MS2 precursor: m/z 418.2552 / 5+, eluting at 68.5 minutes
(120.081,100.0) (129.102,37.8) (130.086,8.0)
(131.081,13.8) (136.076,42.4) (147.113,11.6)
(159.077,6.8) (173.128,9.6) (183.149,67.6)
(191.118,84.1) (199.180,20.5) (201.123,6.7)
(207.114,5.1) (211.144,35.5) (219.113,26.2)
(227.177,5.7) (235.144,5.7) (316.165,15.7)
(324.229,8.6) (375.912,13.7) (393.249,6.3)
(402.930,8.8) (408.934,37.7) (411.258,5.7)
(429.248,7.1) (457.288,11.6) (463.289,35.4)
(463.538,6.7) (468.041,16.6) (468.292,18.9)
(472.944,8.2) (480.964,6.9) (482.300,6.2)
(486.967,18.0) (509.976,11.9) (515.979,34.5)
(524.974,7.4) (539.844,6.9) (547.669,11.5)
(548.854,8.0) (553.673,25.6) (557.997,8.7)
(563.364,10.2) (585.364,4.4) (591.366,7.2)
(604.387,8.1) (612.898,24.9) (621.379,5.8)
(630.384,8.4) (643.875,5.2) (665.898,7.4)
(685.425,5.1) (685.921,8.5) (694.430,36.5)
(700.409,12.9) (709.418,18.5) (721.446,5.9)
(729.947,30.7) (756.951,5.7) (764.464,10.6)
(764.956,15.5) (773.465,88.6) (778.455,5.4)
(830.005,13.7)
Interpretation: AFPLLSAYVGRLSARPKLK, probability 99%
Modifications: none
Elemental formula: C98H163N27O23
Calculated mass: 2086.2415 Da
Share of listed intensity explained: 82%
Backbone bonds with an ion: 9 of 18
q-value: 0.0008
Species: Homo sapiens
Order not shown by the fragments: A1-F2, G10-L18
Assigned peaks:
imm. F: 120.081
y1-H2O+: 129.102
y1-NH3+: 130.086
internal SA-CO: 131.081
imm. Y: 136.076
y1+: 147.113
internal SA: 159.077
internal LS-CO: 173.128
internal PL-CO: 183.149
a2+: 191.118
internal LL-CO: 199.180
internal LS: 201.123
internal PL: 211.144
b2+: 219.113
internal LL: 227.177
b3+: 316.165
internal PLL: 324.229
y10+++: 375.912
y11+++: 408.934
internal PLLS: 411.258
b4+: 429.248
y12+++: 463.289
internal PLLSA: 482.300
y13+++: 486.967
y14+++: 515.979
y15+++: 553.673
y10++: 563.364
y16+++: 591.366
y11-NH3++: 604.387
y11++: 612.898
y12-H2O++: 685.425
y12-NH3++: 685.921
y12++: 694.430
b7+: 700.409
y13++: 729.947
y14-H2O++: 764.464
y14-NH3++: 764.956
y14++: 773.465
y15++: 830.005

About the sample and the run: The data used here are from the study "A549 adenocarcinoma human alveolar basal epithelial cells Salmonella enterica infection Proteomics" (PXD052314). Species in the dataset: Escherichia coli and Homo sapiens. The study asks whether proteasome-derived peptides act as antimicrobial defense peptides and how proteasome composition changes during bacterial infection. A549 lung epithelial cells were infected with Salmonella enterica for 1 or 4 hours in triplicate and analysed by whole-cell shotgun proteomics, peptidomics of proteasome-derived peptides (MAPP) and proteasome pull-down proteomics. The sample: strain: A549; material: cells. Digestion: none; peptides measured without protease treatment. Fragmentation: HCD; instrument: Orbitrap Exploris 480.